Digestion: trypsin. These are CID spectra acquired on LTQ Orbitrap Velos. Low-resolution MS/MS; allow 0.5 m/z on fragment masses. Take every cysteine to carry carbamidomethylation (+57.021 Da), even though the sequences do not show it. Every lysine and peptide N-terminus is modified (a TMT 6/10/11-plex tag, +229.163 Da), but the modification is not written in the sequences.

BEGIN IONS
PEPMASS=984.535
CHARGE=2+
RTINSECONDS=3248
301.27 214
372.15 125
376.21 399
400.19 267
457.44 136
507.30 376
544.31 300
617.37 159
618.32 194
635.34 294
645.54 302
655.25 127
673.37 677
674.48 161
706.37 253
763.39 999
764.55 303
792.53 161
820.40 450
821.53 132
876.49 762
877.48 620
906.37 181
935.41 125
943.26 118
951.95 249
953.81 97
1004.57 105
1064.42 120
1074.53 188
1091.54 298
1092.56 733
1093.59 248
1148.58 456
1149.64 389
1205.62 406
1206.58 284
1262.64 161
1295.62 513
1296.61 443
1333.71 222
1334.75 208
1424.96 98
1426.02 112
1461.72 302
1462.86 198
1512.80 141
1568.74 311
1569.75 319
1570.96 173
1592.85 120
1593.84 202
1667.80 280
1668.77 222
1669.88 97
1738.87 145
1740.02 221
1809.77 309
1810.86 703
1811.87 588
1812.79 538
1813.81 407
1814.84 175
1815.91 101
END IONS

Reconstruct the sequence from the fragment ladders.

Precursor at m/z 984.535 and 2+, hence neutral mass 1967.055 Da.

y ions, from the C-terminus, starting at water plus a proton (19.018):
y1 376.21: +357.19 = K(+229.16)
y2 507.30: +131.09 = M
y3 635.34: +128.04 = Q
y4 706.37: +71.03 = A
y5 763.39: +57.02 = G
y6 876.49: +113.10 = L/I
y7 1004.57: +128.08 = Q
y8 1091.54: +86.97 = S
y9 1148.58: +57.04 = G
y10 1295.62: +147.04 = F
y? 1568.74: +273.12 = a gap that may be C(+57.02) + L/I, or S + W (this step gives no order)
y? 1667.80: +99.06 = V
Delta (MH+ - last y): 300.26 = A with the terminal +229.16

b ions: N-terminus first, starting mass one proton (1.007):
b1 301.27: +300.26 = A with the terminal +229.16
b2 400.19: +98.92 = V
b3 457.44: +57.25 = G
b4 544.31: +86.87 = S
b5 673.37: +129.06 = E
b6 820.40: +147.03 = F
b? 1092.56: +272.16 = a gap of unknown composition
b? 1205.62: +113.06 = L/I
b? 1262.64: +57.02 = G
b? 1333.71: +71.07 = A
b? 1461.72: +128.01 = Q
b? 1592.85: +131.13 = M
Final b -> MH+ less water: 357.20 = K(+229.16)

Matched peptide: AVGSEFGSQLGAQMK. Calculated mass: 1967.055 Da. Note that the steps do not separate L from I.

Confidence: confident
Annotated peaks: y5 = 763.39, y6 = 876.49, b9 = 1092.56, b5 = 673.37, y10 = 1295.62, y9 = 1148.58, b6 = 820.40, y10 13C = 1296.61, b10 = 1205.62, y1 = 376.21, y9 13C = 1149.64, y2 = 507.30, y13 13C = 1569.75, y13 = 1568.74, y5 13C = 764.55, b13 = 1461.72, b4 = 544.31, y8 = 1091.54, y3 = 635.34, b10 13C = 1206.58, y14 = 1667.80, b2 = 400.19, y4 = 706.37, b9 13C = 1093.59, b12 = 1333.71, y14 13C = 1668.77, b1 = 301.27, b12 13C = 1334.75, b13 13C = 1462.86, y3-17 = 618.32, b9-18 or y8-17 = 1074.53, b5 13C = 674.48, b11 = 1262.64, y3-18 = 617.37, b3 = 457.44, b6 13C = 821.53, b5-18 = 655.25, a2 = 372.15, b14 = 1592.85, y7 = 1004.57